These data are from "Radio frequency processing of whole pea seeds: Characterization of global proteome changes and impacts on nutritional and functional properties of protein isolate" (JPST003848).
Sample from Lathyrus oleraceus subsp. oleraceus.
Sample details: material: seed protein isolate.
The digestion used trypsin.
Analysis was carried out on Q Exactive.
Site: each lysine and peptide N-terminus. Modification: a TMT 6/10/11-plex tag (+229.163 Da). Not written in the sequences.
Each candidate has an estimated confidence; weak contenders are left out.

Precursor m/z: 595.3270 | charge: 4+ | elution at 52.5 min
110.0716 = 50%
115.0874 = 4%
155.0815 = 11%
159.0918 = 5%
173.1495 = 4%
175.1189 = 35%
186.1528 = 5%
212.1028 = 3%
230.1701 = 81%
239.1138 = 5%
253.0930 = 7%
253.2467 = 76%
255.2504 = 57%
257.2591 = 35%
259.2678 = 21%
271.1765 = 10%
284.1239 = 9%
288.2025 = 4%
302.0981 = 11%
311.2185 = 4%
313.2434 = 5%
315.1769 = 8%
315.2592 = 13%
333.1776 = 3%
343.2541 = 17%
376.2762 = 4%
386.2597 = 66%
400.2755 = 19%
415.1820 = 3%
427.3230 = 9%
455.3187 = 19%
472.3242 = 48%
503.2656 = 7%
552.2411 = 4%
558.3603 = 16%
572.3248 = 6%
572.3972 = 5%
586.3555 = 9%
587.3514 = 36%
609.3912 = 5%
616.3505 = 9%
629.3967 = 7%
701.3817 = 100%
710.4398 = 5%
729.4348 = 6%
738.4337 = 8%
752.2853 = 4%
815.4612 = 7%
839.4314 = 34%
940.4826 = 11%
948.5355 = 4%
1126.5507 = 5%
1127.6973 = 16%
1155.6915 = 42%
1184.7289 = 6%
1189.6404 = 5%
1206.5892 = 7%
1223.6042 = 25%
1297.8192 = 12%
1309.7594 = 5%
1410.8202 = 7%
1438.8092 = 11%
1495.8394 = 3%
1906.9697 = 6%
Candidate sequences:
- LGWDPKPGETHDDALLR (80%)
- IGWDPKPGETHDDALLR (20%)
The sequence fits with Ile and with Leu.
Observed mass: 2377.279 Da
Annotation, assuming the first: 175.1189 (y1), 288.2025 (y2), 472.3242 (y4), 587.3514 (y5), 839.4314 (y7), 940.4826 (y8), 1126.5507 (y10), 1223.6042 (y11), 343.2541 (b1), 400.2755 (b2), 586.3555 (b3), 701.3817 (b4), 1155.6915 (b6), 1309.7594 (b8), 1438.8092 (b9), 1906.9697 (b13), 271.1765 (y2-17), 315.2592 (a1), 558.3603 (a3), 1127.6973 (a6), 1410.8202 (a9), 1189.6404 (parent^2), 155.0815 (PG internal), 239.1138 (TH internal), 253.0930 (HD internal), 284.1239 (PGE internal), 302.0981 (DDA internal), 415.1820 (DDAL internal), 427.3230 (PK-28 internal), 455.3187 (PK internal), 609.3912 (PKPG internal), 738.4337 (PKPGE internal), 110.0716 (imm(H)), 159.0918 (imm(W)), 230.1701 (intact tag)